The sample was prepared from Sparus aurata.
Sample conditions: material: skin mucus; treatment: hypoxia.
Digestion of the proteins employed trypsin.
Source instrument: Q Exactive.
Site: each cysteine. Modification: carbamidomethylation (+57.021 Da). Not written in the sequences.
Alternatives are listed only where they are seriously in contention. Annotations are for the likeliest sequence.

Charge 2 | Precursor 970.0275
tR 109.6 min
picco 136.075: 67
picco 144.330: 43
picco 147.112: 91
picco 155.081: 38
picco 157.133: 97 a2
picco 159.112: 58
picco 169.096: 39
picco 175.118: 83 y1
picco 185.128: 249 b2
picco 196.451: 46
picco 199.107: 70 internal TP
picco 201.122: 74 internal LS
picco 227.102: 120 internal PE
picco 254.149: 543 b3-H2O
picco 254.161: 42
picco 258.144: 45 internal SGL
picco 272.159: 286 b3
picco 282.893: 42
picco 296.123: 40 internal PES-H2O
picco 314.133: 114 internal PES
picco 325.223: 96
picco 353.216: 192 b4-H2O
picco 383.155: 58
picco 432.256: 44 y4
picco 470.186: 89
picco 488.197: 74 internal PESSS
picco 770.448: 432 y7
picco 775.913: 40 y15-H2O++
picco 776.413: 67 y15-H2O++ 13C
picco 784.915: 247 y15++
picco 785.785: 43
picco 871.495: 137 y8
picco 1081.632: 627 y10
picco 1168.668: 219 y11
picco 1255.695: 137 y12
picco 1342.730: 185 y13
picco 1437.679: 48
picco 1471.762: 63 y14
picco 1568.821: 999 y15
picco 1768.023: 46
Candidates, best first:
- ALSVPESSSPLTPLQSGLR 99%
Modified residues: none; Elemental formula: C84H143N23O29; Precursor mass error: -0.9 ppm; Backbone bonds with an ion: 12 of 18; Source protein: FAST kinase domain-containing protein 4 (TBRG4, A0A671TVS8); Location: 481-499; Species: Sparus aurata; Precursor neutral mass: 1938.040 Da; Order not shown by the fragments: A1-L2, P10-L11, P13-Q15, S16-L18